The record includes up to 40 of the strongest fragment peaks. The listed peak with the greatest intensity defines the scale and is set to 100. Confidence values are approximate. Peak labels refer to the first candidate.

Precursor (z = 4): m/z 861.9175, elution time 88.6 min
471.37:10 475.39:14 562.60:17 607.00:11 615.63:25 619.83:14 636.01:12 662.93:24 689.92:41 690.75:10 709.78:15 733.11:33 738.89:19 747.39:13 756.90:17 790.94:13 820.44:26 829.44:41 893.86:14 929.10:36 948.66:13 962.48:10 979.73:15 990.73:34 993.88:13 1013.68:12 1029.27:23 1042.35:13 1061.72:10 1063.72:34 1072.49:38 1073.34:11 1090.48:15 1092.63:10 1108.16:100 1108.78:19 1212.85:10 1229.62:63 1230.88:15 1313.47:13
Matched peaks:
475.39: y4
562.60: y5 +S
820.44: y7 +EE
948.66: y8 +Q
1061.72: y9 +L
1229.62: y11 +PA
615.63: y11^2
636.01: b12^2
893.86: b16^2
929.10: b17^2 +A
619.83: b17^3
993.88: b18^2 +E
662.93: b18^3
1029.27: b19^2 +A
1072.49: b20^2 +S
1108.16: b21^2 +A
990.73: b28^3
1063.72: b20-18^2
Call: RGTVEGSVQEVQEEKEAEASAPALQEESSVNR picked at isotope +1 (uncertain, 55%) or RGTVEGSVQEVQ[Deamidated]EEKEAEASAPALQEESSVNR (outside chance, 15%) or RGTVEGSVQ[Deamidated]EVQEEKEAEASAPALQEESSVNR (outside chance, 10%) or none of these (outside chance, 20%)
Observed mass: 3443.641 Da (M+1 peak)

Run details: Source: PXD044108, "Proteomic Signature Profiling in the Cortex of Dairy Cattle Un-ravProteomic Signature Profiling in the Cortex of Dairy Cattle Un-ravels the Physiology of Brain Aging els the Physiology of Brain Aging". Sample from Bos taurus. Conditions of this sample: material: brain cortex; health: healthy; treatment: adult (7-12 years). Proteins were subjected to digestion with trypsin. Acquired on LTQ Orbitrap with CID. Expect fragment mass errors of up to 0.5 m/z.